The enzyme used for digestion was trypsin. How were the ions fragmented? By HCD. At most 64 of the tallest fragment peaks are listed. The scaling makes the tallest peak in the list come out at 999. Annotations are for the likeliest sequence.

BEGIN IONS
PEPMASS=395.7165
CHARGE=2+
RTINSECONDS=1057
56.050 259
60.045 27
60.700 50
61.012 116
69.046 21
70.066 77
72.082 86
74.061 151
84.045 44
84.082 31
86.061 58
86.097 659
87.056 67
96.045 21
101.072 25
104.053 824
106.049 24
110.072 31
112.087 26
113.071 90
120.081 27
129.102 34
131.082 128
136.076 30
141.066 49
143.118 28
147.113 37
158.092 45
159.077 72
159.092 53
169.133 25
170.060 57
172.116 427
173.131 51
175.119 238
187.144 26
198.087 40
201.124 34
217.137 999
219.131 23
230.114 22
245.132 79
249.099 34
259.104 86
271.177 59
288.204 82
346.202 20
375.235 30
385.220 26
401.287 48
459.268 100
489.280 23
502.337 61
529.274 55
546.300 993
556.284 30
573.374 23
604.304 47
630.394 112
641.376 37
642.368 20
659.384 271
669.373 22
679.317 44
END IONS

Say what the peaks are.
175.119 (y1 +R) | 288.204 (y2 +L) | 459.268 (y4 +GN) | 546.300 (y5 +S) | 659.384 (y6 +L) | 245.132 (b2 +ML) | 158.092 (y1-NH3) | 271.177 (y2-NH3) | 385.220 (y3-NH3) | 529.274 (y5-NH3) | 641.376 (y6-H2O) | 217.137 (a2) | 201.124 (int LS) | 259.104 (int SGN) | 60.045 (imm(S)) | 86.097 (imm(L/I)) | 87.056 (imm(N)) | 104.053 (imm(M)) | 112.087 (imm(R-NH3))

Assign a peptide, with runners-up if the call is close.
MLSGNLR (very high, 99%)